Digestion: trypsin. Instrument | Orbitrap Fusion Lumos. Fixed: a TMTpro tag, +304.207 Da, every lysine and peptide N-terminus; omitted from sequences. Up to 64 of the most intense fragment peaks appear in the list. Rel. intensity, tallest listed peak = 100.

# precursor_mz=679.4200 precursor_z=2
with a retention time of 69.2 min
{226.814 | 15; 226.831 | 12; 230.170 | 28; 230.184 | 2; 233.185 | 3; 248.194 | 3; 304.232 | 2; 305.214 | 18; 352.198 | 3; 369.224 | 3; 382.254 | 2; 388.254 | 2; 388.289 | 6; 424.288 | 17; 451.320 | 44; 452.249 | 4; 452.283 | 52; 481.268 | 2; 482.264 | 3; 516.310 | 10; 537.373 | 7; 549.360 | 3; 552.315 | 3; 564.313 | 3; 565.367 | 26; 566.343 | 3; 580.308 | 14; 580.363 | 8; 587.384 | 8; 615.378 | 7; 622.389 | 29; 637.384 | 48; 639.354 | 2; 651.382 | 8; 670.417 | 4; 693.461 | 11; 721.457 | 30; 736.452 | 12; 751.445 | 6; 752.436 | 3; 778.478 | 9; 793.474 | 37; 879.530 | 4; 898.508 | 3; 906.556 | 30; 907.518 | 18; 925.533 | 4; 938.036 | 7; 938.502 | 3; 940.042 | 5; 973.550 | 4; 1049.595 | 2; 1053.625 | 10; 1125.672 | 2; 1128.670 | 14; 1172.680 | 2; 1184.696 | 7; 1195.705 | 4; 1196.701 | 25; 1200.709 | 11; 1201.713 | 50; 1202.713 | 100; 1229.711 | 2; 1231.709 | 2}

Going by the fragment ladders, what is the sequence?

The precursor sits at m/z 679.4200 with charge 2+, so the neutral mass is 1356.825 Da.

y series, C-terminal residue first, counted from water plus a proton (19.018):
y1 451.320: +432.302 = K(+304.21)
y2 580.363: +129.043 = E
y3 637.384: +57.021 = G
y4 736.452: +99.068 = V
y5 793.474: +57.022 = G
y6 906.556: +113.082 = L/I
Between the last y ion and the whole peptide (MH+): 451.28 = F with the terminal +304.21

b ions: N-terminus first, starting mass one proton (1.007):
b1 452.283: +451.276 = F with the terminal +304.21
b2 565.367: +113.084 = L/I
b3 622.389: +57.022 = G
b4 721.457: +99.068 = V
b5 778.478: +57.021 = G
b6 907.518: +129.040 = E
Subtracting water and the last b ion from MH+: 432.30 = K(+304.21)

FLGVGEK, calculated mass 1356.826 Da, is the peptide that was matched. The ladders do not distinguish L from I.

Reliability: 99%
Fragment matches: y1 451.320; y2 580.363; y3 637.384; y4 736.452; y5 793.474; y6 906.556; b1 452.283; b2 565.367; b3 622.389; b4 721.457; b5 778.478; b6 907.518; a1 424.288; a2 537.373; a4 693.461; a6 879.530; p-18(2+) 670.417; tag ion 305.214